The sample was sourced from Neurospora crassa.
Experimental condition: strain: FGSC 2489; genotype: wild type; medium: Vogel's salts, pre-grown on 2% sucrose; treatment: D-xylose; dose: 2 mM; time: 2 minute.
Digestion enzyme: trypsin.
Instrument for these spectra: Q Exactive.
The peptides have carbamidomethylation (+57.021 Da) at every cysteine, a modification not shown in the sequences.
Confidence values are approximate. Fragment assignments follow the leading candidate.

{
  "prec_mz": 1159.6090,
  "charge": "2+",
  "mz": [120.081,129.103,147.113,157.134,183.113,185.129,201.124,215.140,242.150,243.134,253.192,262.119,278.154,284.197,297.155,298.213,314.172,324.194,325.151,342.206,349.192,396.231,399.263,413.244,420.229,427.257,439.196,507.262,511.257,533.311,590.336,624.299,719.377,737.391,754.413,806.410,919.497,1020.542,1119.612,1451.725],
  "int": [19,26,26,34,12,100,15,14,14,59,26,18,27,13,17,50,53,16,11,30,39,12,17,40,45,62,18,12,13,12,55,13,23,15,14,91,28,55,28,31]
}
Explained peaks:
m/z 129.10: y1-H2O
m/z 147.11: y1
m/z 157.13: a2
m/z 183.11: int(IS-H2O)
m/z 185.13: b2
m/z 201.12: int(IS)
m/z 215.14: int(TI)
m/z 242.15: int(GLA)
m/z 243.13: int(IE)
m/z 278.15: y2
m/z 298.21: b3
m/z 314.17: int(AIE)
m/z 324.19: int(IEV-H2O)
m/z 342.21: int(IEV)
m/z 349.19: y3
m/z 399.26: a4
m/z 413.24: int(AIEV)
m/z 420.23: y4
m/z 427.26: b4
m/z 533.31: y5
m/z 590.34: y6
m/z 719.38: y7
m/z 737.39: b8-NH3
m/z 754.41: b8
m/z 806.41: y8
m/z 919.50: y9
m/z 1020.54: y10
m/z 1119.61: y11
m/z 1451.73: y14
Proposed peptides: {"LAIEVGNGISNMVTISEGLAAMK": "99%"}
Monoisotopic mass: 2317.2022 Da | Error: +0.6 ppm | Backbone bonds with an ion: 16 of 22 | Source protein: Sterol 24-C-methyltransferase erg-4 (erg-4, Q9P3R1) | Residues: 252-274 | Protein's organism: Neurospora crassa | Observed mass: 2317.203 Da